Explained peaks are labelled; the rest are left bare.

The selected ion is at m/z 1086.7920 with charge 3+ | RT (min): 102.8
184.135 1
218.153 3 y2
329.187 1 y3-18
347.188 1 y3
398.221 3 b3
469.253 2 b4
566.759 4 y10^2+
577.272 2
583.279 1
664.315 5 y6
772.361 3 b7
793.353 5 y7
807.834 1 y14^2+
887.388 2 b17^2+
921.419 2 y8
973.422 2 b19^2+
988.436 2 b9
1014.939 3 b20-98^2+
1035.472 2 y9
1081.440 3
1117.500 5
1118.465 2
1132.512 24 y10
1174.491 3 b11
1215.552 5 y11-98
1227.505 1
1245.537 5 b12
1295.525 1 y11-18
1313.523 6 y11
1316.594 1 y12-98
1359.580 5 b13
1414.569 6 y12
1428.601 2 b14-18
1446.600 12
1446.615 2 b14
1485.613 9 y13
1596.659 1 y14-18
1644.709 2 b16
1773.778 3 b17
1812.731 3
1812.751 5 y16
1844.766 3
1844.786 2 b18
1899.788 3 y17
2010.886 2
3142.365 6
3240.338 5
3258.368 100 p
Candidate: FLHASTDSEEGANSPTEATT[+79.9663]PNQESTEEAK, 0.99
Modified residues: phosphorylation on T20 | Calculated monoisotopic mass: 3257.3521 Da | Precursor mass error: +0.6 ppm | Matched intensity: 83% | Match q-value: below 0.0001 | Neutral mass: 3257.354 Da | Order taken from the database: F1-H3, S5-D7, S8-E9, E10-G11, P15-T16, S25-E27, A29-K30

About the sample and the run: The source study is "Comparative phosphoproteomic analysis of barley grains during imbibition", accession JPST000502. The study asks how after-ripening, which reduces grain dormancy, changes phosphosignaling in barley embryos during water imbibition. Freshly harvested and after-ripened half-grains were imbibed for 0, 1, 3 and 10 h, and the phosphoproteomes of the dissected embryos were compared. Experimental condition: organism: Hordeum vulgare; strain: Golden Promise; material: embryo; extract: phosphopeptide enrichment (HAMMOC, titania). Proteolytic enzyme: trypsin. Instrument = TripleTOF 5600.